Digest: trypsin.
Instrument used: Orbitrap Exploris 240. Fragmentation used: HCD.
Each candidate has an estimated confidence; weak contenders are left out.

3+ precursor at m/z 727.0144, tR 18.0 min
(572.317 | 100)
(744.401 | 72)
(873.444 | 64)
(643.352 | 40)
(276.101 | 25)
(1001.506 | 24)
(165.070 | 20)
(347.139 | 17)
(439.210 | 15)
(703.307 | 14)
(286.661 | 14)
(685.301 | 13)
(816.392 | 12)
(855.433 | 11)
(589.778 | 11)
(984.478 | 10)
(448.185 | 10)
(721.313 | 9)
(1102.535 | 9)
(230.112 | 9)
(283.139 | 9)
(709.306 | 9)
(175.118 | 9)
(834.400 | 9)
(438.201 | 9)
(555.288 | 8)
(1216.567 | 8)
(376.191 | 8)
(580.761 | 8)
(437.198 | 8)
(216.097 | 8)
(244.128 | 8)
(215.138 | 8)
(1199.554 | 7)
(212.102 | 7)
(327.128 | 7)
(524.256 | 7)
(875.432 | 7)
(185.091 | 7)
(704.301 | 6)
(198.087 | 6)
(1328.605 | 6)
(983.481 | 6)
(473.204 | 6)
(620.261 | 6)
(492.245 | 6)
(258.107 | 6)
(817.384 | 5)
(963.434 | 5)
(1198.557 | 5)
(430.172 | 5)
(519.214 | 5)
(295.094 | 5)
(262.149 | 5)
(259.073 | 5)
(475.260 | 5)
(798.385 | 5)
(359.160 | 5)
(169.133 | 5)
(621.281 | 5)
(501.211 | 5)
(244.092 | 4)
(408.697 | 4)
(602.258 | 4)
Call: M(ox)QATATTLENTQETAPVNSR
Probability: 99%
Modified residues: oxidation on M1; Molecular formula: C87H147N27O36S; Calculated monoisotopic mass: 2178.0223 Da; Precursor mass error: -0.4 ppm; Share of listed intensity explained: 80%; Bond coverage: 18 of 19; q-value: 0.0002; Precursor neutral mass: 2178.021 Da
Annotation:
175.118	y1
262.149	y2
376.191	y3
475.260	y4
572.317	y5
286.661	y5++
643.352	y6
744.401	y7
873.444	y8
1001.506	y9
1102.535	y10
1216.567	y11
276.101	b2
347.139	b3
448.185	b4
519.214	b5
620.261	b6
721.313	b7
834.400	b8
963.434	b9
555.288	y5-NH3
855.433	y8-H2O
983.481	y9-H2O
984.478	y9-NH3
492.245	y9-H2O++
1199.554	y11-NH3
1328.605	y12-NH3
212.102	b2-CH4SO
259.073	b2-NH3
283.139	b3-CH4SO
430.172	b4-H2O
501.211	b5-H2O
602.258	b6-H2O
703.307	b7-H2O
704.301	b7-NH3
816.392	b8-H2O
817.384	b8-NH3
198.087	int(NT-H2O)
215.138	int(TL)
216.097	int(NT)
230.112	int(TQ)
244.092	int(EN)
244.128	int(ATA)
258.107	int(QE)